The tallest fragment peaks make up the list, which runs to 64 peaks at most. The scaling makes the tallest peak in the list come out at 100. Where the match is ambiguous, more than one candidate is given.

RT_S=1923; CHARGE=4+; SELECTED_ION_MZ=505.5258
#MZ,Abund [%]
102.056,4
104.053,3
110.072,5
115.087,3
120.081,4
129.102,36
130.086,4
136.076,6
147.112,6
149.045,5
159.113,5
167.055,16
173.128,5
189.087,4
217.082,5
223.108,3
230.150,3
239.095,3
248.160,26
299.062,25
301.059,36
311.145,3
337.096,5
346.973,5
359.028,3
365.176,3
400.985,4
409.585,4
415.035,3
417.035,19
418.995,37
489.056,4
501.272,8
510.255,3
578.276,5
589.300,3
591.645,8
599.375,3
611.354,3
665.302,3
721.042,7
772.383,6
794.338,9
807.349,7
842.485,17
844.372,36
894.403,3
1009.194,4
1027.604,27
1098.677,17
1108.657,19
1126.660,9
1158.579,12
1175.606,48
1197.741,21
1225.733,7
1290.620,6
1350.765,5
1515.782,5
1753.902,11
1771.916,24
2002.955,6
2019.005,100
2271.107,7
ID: TTRRIVDGKVVSETNDTK
Reliability: fairly confident, 90%
Modifications: none
Monoisotopic mass: 2018.0756 Da
Precursor mass error: -0.8 ppm
Bond coverage: 7 of 17
From protein: Keratin, type I cytoskeletal 18 (KRT18, P05783)
Precursor neutral mass: 2018.074 Da
Annotated peaks: 102.056 imm E, 129.102 y1-H2O+, 130.086 y1-NH3+, 147.112 y1+, 230.150 y2-H2O+, 248.160 y2+, 501.272 precursor-NH3++++, 578.276 y5+, 589.300 y11++, 611.354 b5-NH3+, 794.338 y7+, 842.485 b7+, 1027.604 b9+, 1098.677 a10+, 1108.657 b10-H2O+, 1126.660 b10+, 1197.741 a11+, 1225.733 b11+, 1753.902 b16-H2O+, 1771.916 b16+

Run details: The study's record names Homo sapiens and Mus musculus. The peptides were not produced by a protease digestion step. The measurements were made on Q Exactive.